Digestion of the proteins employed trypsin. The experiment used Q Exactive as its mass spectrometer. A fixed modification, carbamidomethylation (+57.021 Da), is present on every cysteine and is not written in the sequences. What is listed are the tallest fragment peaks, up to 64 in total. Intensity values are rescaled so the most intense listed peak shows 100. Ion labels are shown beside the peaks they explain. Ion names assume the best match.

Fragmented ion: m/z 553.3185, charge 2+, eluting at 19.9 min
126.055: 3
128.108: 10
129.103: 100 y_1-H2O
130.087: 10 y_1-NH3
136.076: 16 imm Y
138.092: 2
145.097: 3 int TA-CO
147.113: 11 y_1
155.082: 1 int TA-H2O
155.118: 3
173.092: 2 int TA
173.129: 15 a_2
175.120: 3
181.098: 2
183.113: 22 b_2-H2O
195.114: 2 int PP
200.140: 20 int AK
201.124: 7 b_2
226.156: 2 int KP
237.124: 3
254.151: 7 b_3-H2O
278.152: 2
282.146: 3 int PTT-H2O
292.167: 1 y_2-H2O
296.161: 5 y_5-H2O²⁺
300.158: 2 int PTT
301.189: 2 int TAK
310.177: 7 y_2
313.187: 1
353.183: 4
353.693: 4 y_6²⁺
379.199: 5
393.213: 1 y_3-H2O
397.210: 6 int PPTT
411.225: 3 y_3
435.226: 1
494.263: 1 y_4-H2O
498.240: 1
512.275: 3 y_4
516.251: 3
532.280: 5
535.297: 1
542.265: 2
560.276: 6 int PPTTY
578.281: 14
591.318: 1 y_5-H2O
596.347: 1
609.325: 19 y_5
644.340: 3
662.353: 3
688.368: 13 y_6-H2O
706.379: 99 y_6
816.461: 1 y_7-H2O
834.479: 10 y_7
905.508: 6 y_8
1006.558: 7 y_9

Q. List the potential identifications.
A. VTAKPPTTYK 99%

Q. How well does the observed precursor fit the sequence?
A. The m/z should be 553.3162 in theory, so the error is +4.1 ppm.

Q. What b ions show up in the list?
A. b2.

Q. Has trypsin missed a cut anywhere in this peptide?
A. No.

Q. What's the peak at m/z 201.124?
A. It is b_2 at m/z 201.124: the first 2 residues (VT), charge 1+.